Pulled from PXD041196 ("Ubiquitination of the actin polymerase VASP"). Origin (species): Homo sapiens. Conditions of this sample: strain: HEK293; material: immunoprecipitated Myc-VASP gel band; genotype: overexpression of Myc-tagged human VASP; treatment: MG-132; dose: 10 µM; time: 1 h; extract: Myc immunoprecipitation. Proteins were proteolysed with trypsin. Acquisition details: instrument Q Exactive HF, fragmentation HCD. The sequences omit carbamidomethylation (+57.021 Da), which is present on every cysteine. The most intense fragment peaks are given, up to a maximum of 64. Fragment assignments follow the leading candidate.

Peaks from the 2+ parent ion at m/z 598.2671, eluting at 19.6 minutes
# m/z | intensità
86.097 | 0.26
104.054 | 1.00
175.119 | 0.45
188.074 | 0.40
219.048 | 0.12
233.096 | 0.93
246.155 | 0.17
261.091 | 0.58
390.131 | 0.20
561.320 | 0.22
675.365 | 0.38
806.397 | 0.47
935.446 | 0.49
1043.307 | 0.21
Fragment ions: {"y1": 175.119, "y2": 246.155, "y5": 561.320, "y6": 675.365, "y7": 806.397, "y8": 935.446, "b2": 261.091, "b3": 390.131, "a2": 233.096, "Imm-L/I": 86.097, "Imm-M": 104.054}
First choice: MEEMNAMLAR
ID confidence: confident
PTMs: none
Calculated mass: 1194.5195 Da
Precursor mass error: +0.1 ppm
Backbone bonds with an ion: 6 of 9
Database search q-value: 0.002
Protein's organism: Homo sapiens
Neutral mass: 1194.520 Da